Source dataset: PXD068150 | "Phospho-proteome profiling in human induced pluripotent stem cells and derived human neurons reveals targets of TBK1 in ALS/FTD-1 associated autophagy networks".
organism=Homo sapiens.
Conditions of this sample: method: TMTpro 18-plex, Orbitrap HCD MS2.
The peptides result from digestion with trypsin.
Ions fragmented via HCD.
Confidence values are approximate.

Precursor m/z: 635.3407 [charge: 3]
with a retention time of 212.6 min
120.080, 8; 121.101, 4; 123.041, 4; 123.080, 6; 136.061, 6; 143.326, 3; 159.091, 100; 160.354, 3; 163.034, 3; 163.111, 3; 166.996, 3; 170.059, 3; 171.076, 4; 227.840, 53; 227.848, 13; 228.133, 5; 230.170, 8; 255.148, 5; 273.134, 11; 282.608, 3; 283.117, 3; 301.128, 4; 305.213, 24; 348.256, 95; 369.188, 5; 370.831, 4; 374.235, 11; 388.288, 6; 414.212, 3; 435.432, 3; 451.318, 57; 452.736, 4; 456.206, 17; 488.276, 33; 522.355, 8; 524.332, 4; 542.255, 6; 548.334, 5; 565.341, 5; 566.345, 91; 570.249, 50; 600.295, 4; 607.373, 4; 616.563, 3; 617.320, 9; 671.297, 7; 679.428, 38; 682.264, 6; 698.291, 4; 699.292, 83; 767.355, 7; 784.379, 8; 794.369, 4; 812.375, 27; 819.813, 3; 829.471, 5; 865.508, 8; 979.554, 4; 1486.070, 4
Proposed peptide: (tmtpro)-C(triox)NEIINWLDK(tmtpro)
Confidence: 90%
Bonds covered: 9 of 9
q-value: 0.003
Source protein: Heat shock cognate 71 kDa protein (HSPA8, P11142)
Protein positions: 574-583
Taxon: Homo sapiens
Neutral mass: 1903.000 Da
Order not fixed by the main ion series: none
Fragment ions: 451.318 y1 +K(tmtpro), 566.345 y2 +D, 679.428 y3 +L, 865.508 y4 +W, 979.554 y5 +N, 456.206 b1 +(tmtpro)-C(triox), 570.249 b2 +N, 699.292 b3 +E, 812.375 b4 +I, 548.334 y2-18, 682.264 b3-17, 794.369 b4-18, 542.255 a2, 671.297 a3, 784.379 a4, 228.133 int. IN, 273.134 int. NW-28, 301.128 int. NW, 414.212 int. INW, 159.091 imm W, 305.213 intact tag